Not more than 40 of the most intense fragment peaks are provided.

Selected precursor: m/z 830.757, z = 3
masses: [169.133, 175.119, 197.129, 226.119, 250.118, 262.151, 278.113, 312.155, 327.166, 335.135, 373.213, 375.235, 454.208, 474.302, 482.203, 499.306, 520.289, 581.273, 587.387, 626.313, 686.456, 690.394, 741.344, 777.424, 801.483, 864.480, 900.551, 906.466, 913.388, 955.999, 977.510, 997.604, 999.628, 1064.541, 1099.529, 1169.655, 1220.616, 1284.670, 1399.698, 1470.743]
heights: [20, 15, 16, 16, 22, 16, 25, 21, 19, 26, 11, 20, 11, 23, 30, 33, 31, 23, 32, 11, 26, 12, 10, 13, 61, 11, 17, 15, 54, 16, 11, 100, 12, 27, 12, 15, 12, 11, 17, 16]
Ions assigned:
- y1, 175.119
- y2, 262.151
- y3, 375.235
- y4, 474.302
- y5, 587.387
- y6, 686.456
- y7, 801.483
- y8, 900.551
- y9, 997.604
- y9 2+, 499.306
- y11, 1169.655
- y12, 1284.670
- y13, 1399.698
- y14, 1470.743
- b2, 278.113
- b3, 335.135
- b4, 482.203
- b5, 581.273
- a2, 250.118
- a4, 454.208
- internal-VP-CO, 169.133
- internal-VP, 197.129
- internal-PQ, 226.119
- internal-DPV, 312.155
- internal-PQT, 327.166
- internal-PQTLAD, 626.313
Call: NYGFVPQTLADDGDPVDVLVISR
How sure: confident, 99%
PTMs: none
Molecular formula: C111H172N28O37
Monoisotopic mass: 2489.2438 Da
Matched intensity: 72%
Bond coverage: 17 of 22
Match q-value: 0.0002
Source protein: Inorganic pyrophosphatase (ppa, O67501)
Position in protein: 54-76
Species: Aquifex aeolicus
Neutral mass: 2489.249 Da
Cleavage: one end was not made by the enzyme
Residues whose order the peaks leave open: N1-Y2, P6-L9, G13-D14

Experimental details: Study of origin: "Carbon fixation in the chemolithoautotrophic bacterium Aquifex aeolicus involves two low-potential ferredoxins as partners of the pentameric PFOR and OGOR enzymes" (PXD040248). Sample species: Aquifex aeolicus. The proteins had been digested by trypsin. Setup: Q Exactive, HCD.